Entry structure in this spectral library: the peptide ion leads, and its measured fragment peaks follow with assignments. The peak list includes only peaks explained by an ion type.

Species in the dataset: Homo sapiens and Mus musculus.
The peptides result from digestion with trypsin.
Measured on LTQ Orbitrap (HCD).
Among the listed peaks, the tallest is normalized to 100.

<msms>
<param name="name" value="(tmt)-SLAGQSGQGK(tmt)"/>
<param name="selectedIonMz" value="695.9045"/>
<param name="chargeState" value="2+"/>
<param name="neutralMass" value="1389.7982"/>
<mz>186.087 230.170 273.119 289.207 317.202 376.275 402.291 412.275 430.285 433.296 473.328 501.322 544.328 558.343 561.354 618.376 658.407 686.402 687.394 688.381 705.407 745.439 773.434 812.444 816.439 830.454 833.465 873.461 890.487 930.518 944.497 958.513 961.524 1015.534 1074.608</mz>
<i>3 100 2 18 57 15 21 6 41 28 10 30 4 20 10 22 14 20 9 2 31 6 10 3 5 9 5 4 27 6 2 13 23 5 10</i>
<assignment>"internal GQ" "cleaved tag" "internal GQS" "a1" "b1" "y1" "a2" "b2-H2O" "b2" "y2" "a3" "b3" "y3-NH3" "b4" "y3" "y4" "a5" "b5" "prec-NH3^2" "y5-NH3" "y5" "a6" "b6" "b7-H2O" "y6-NH3" "b7" "y6" "y7-NH3" "y7" "a8" "y8-NH3" "b8" "y8" "b9" "y9"</assignment>
</msms>
Confidence: high, 99%

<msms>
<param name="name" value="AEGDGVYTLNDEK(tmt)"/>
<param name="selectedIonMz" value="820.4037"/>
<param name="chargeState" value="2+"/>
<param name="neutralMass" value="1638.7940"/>
<mz>136.075 173.092 201.086 230.077 230.170 258.108 272.123 329.145 341.109 355.124 359.120 373.135 376.276 412.145 487.308 505.319 620.345 717.362 734.388 847.472 948.519 949.521 1111.581</mz>
<i>35 35 33 22 100 11 8 6 24 7 7 8 57 6 14 76 31 10 41 26 25 29 16</i>
<assignment>"imm Y" "a2" "b2" "internal GDG" "cleaved tag" "b3" "internal DGV" "internal GDGV" "internal NDE-H2O" "b4-H2O" "internal NDE" "b4" "y1" "b5-H2O" "y2-H2O" "y2" "y3" "y4-NH3" "y4" "y5" "y6" "y6 13C" "y7"</assignment>
</msms>
Confidence: high, 99%

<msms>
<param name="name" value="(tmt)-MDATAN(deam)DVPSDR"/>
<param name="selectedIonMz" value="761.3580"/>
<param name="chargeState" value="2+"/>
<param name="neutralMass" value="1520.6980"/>
<mz>112.087 157.108 158.092 175.119 230.170 273.118 300.118 333.215 360.151 361.210 457.203 474.230 476.237 547.274 573.297 620.327 648.321 688.323 719.355 803.350 834.382 949.410 1046.471</mz>
<i>10 5 31 100 85 5 7 7 6 9 23 20 39 11 66 6 18 27 9 5 10 36 6</i>
<assignment>"imm R-NH3" "y1-H2O" "y1-NH3" "y1" "cleaved tag" "y2-NH3" "internal PSD" "a1" "y3-NH3" "b1" "y4-NH3" "y4" "b2" "b3" "y5" "a4" "b4" "y6" "b5" "y7" "b6" "b7" "y10"</assignment>
</msms>
Confidence: high, 99%